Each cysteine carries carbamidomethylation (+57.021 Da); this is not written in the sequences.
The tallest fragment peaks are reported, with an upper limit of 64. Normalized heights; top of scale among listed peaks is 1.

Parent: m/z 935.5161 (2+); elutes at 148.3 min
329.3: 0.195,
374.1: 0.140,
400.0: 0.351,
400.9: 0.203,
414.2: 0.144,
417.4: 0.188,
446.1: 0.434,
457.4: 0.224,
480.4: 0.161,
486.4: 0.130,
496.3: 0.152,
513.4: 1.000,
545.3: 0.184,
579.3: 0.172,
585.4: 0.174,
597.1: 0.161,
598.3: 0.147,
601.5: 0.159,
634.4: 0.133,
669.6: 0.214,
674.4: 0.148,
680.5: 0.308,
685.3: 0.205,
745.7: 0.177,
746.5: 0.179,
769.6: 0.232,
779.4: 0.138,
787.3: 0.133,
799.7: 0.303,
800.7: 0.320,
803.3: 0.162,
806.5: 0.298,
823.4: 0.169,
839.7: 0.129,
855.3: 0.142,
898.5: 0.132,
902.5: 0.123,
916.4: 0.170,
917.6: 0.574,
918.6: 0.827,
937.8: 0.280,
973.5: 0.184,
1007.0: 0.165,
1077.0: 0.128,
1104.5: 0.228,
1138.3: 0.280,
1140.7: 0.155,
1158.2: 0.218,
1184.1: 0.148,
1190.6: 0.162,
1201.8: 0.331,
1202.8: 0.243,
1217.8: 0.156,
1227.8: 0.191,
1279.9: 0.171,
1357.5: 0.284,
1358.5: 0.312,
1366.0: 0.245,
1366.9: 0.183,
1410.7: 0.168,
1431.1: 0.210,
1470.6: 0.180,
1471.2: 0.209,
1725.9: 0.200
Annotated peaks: 374.1 b3, 400.0 y8^2+, 513.4 y5, 669.6 y7, 973.5 b8, 1201.8 b10, 1202.8 b10 13C, 1366.0 y13, 1366.9 y13 13C
Leading candidate: LFLMPLEEVEGVLPGAR (confidence 90%)
Formula: C86H140N20O24S
Theoretical neutral mass: 1869.0070 Da
Precursor neutral mass: 1869.018 Da
Order not shown by the fragments: L1-L3, P5-E8, G11-V12, L13-R17

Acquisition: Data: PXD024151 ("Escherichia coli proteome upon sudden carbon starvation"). The biological source of the sample is Escherichia coli. Experimental condition: material: cells. Proteins were proteolysed with trypsin. For these measurements the instrument was LTQ Orbitrap Elite and fragmentation was done by CID. Fragment tolerance: 0.5 m/z.